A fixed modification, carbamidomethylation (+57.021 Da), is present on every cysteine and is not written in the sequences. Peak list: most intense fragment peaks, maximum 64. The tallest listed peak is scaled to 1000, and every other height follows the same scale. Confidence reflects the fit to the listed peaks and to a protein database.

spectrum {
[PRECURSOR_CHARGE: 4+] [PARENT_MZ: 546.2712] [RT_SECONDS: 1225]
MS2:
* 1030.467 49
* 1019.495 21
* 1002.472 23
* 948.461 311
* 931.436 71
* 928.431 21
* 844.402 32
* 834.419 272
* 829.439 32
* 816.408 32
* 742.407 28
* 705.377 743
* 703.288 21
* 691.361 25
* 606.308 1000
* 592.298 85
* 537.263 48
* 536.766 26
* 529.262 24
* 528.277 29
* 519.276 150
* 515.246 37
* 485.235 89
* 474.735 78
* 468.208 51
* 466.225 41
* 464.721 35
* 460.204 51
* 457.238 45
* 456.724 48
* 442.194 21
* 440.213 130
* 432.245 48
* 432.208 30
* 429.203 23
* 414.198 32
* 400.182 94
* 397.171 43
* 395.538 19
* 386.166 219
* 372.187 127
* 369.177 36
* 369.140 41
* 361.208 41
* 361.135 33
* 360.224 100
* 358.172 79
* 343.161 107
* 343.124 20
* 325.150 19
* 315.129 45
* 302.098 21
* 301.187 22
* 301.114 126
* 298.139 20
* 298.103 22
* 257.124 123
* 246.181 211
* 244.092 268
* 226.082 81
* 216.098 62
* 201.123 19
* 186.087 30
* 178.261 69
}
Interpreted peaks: 519.276: y4, 606.308: y5, 432.208: y7 2+, 1019.495: y8, 1002.472: y8-NH3, 536.766: y9-H2O 2+, 537.263: y9-NH3 2+
Call: IGHPDSKDIEARQESLACR
Probability correct: 60%
Probable co-eluting peptide: AANEVSSADVK (2+), giving 246.181: y2, 257.124: b3, 361.208: y3, 386.166: b4, 432.245: y4, 485.235: b5, 705.377: y7, 834.419: y8, 948.461: y9

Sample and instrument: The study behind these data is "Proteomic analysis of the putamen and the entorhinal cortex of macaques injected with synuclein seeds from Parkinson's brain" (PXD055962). The sample: organism: Papio (baboon). Protease for the digest: trypsin. Spectra were acquired by HCD fragmentation; the instrument was Orbitrap Fusion Lumos.